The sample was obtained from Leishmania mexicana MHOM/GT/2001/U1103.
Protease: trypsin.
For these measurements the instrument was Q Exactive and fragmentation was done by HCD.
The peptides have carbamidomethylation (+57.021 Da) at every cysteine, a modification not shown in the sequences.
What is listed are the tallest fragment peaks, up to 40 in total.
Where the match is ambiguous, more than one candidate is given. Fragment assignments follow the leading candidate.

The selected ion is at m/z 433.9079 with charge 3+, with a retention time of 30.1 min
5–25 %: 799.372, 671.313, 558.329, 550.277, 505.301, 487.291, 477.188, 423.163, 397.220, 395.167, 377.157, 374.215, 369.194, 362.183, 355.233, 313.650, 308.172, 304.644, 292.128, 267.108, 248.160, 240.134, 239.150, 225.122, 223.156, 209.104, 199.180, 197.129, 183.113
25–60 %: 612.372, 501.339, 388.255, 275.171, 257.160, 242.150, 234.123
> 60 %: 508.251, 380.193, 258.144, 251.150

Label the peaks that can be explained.
a2 = 223.156, int(QL) = 242.150, b2 = 251.150, y2-H2O = 257.160, y2-NH3 = 258.144, int(HE) = 267.108, y2 = 275.171, int(QY) = 292.128, int(QLI) = 355.233, b3-H2O = 362.183, int(HEQ-H2O) = 377.157, b3 = 380.193, y3 = 388.255, int(HEQ) = 395.167, y4 = 501.339, b4 = 508.251, y5-NH3 = 612.372, b5 = 671.313, b6 = 799.372

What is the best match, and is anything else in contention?
LHEQYQLIQK, probability 99%

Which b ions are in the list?
b2, b3, b4, b5 and b6.

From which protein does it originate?
Uncharacterized protein (LMXM_18_1360, E9ARS0), residues 732 to 741.